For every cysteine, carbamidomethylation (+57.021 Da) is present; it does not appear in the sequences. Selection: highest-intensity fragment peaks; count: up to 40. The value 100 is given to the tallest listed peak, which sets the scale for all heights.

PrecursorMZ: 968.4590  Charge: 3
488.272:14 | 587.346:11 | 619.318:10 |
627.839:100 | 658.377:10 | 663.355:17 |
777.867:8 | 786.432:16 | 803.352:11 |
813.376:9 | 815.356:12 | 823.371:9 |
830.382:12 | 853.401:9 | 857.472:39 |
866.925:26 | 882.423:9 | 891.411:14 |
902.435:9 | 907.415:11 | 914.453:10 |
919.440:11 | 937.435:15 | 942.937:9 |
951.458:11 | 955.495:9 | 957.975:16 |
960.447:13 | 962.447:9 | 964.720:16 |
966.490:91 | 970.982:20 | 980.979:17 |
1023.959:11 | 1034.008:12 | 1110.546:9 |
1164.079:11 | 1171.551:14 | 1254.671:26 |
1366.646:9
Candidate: ASYTMEFLK[Succinyl]YDEAPSNVAQAVIEAR, toss-up, 40%; anything else, toss-up, 60%
Assigned peaks: 488.272 = y4 | 587.346 = y5 | 658.377 = y6 | 786.432 = y7 | 857.472 = y8 | 1254.671 = y12 | 627.839 = y12^2+ | 663.355 = y13^2+ | 866.925 = y16^2+ | 980.979 = y17^2+ | 1171.551 = b9 | 1023.959 = b17^2+ | 619.318 = y12-17^2+ | 962.447 = prec-18^3+

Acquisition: Proteins were digested with trypsin.